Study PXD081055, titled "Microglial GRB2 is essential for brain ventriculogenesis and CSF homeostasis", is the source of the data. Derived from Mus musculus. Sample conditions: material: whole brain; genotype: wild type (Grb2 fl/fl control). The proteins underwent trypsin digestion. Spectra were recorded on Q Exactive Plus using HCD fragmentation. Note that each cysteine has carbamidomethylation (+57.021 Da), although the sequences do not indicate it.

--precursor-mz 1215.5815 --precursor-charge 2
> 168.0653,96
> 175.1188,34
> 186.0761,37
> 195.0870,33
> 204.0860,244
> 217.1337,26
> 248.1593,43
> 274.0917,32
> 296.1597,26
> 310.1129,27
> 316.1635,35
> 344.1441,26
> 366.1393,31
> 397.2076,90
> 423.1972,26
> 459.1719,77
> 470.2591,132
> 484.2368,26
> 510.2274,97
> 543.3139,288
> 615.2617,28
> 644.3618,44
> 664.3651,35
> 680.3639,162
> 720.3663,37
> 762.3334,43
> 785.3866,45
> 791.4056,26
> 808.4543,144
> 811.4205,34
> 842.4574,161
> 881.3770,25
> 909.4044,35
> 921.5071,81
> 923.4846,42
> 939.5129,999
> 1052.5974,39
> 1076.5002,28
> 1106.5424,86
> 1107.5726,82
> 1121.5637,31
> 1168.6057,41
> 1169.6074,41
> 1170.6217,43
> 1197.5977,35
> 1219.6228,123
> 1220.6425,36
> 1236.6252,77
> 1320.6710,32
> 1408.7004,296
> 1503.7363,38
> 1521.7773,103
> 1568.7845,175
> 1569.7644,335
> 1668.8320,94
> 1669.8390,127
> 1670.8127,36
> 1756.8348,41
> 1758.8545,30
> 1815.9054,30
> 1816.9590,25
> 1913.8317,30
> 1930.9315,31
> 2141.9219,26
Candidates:
#1 GVDDLDFFIGDEAIDKPTYATK, 90%
Formula: C110H164N24O38
Explained intensity: 27%
Protein: Actin-related protein 3B (Actr3b, Q641P0)
Residues: 54-75
Observed mass: 2429.148 Da
Order taken from the database: G1-L5, G10-D11, E12-I14, P17-A20, T21-K22
Marked peaks: 248.1593 -> y2; 344.1441 -> internal DDL; 459.1719 -> internal DDLD; 615.2617 -> b6; 680.3639 -> y6; 762.3334 -> b7; 808.4543 -> y7; 909.4044 -> b8; 923.4846 -> y8; 1219.6228 -> y11-17; 1236.6252 -> y11; 1408.7004 -> y13; 1521.7773 -> y14; 1668.8320 -> y15; 1669.8390 -> y15 isotope; 1815.9054 -> y16; 1930.9315 -> y17